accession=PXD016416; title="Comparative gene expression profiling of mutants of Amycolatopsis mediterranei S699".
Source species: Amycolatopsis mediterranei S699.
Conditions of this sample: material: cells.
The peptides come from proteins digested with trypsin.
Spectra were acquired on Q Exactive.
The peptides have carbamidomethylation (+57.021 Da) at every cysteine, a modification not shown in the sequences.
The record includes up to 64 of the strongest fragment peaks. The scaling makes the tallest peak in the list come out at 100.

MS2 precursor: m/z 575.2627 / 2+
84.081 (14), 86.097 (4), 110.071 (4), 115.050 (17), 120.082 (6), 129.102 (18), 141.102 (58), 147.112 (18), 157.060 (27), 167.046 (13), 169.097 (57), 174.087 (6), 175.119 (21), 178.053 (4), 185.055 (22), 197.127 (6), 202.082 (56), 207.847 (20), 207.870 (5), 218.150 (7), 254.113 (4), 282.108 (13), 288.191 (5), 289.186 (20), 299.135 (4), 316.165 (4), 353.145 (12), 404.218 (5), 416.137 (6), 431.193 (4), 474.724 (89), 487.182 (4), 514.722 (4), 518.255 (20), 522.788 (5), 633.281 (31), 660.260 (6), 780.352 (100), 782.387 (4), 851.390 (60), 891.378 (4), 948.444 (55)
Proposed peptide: SNPAFDNDAAK (99%)
Modifications: none
Formula: C48H72N14O19
Calculated monoisotopic mass: 1148.5098 Da
Mass error: +0.9 ppm
Matched intensity: 82%
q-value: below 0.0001
Source protein: Penicillin binding protein (RAM_47625, A0A9R0PB82)
Protein positions: 688-698
Species: Amycolatopsis mediterranei
Precursor neutral mass: 1148.511 Da
Ion assignments:
  84.081 K-NH3 immonium
  120.082 F immonium
  129.102 y1-H2O
  141.102 int PA-CO
  147.112 y1
  169.097 int PA
  174.087 a2
  185.055 b2-NH3
  202.082 b2
  218.150 y2
  282.108 b3-NH3
  289.186 y3
  299.135 b3
  316.165 int PAF
  353.145 b4-NH3
  404.218 y4
  416.137 int DNDA
  431.193 int PAFD
  474.724 y9++
  518.255 y5
  633.281 y6
  660.260 int PAFDND
  780.352 y7
  851.390 y8
  948.444 y9